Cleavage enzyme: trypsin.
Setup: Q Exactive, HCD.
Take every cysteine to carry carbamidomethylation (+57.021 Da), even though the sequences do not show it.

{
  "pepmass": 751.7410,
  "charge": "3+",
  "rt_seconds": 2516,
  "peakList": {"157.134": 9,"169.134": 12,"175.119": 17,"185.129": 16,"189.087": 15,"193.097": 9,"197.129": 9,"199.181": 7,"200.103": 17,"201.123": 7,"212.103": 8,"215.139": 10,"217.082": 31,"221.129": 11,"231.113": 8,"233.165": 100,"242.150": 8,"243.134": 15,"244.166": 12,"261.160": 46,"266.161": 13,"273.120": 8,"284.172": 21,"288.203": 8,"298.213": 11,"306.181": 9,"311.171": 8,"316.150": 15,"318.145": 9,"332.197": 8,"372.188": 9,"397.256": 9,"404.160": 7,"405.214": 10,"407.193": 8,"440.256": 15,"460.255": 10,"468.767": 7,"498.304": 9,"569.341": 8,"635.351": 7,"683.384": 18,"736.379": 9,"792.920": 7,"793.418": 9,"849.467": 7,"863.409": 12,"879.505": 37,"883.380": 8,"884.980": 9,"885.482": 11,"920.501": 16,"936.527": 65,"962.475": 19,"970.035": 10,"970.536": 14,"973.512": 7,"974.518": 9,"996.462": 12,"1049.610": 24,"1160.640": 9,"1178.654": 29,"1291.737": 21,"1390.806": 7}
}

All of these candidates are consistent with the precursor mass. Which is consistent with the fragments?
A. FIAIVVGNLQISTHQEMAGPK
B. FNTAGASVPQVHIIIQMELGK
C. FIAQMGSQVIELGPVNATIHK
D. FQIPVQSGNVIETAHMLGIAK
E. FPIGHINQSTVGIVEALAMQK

C, that is, FIAQMGSQVIELGPVNATIHK. Count of matched b and y ions: 3 for A, 0 for B, 18 for C, 0 for D and 0 for E.

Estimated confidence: near certain, 99%
Peaks accounted for: 157.134 [IA-CO internal], 169.134 [PV-CO internal], 185.129 [IA internal], 197.129 [PV internal], 200.103 [AQ internal], 215.139 [TI internal], 233.165 [a2], 243.134 [IE internal], 261.160 [b2], 266.161 [y2-H2O], 273.120 [GSQ internal], 284.172 [y2], 311.171 [PVN internal], 332.197 [b3], 372.188 [GSQV internal], 397.256 [y3], 404.160 [QMGS internal], 440.256 [y8^2+], 460.255 [b4], 468.767 [y9^2+], 498.304 [y4], 569.341 [y5], 683.384 [y6], 863.409 [b8], 879.505 [y8], 936.527 [y9], 962.475 [b9], 1049.610 [y10], 1160.640 [y11-H2O], 1178.654 [y11], 1291.737 [y12], 1390.806 [y13]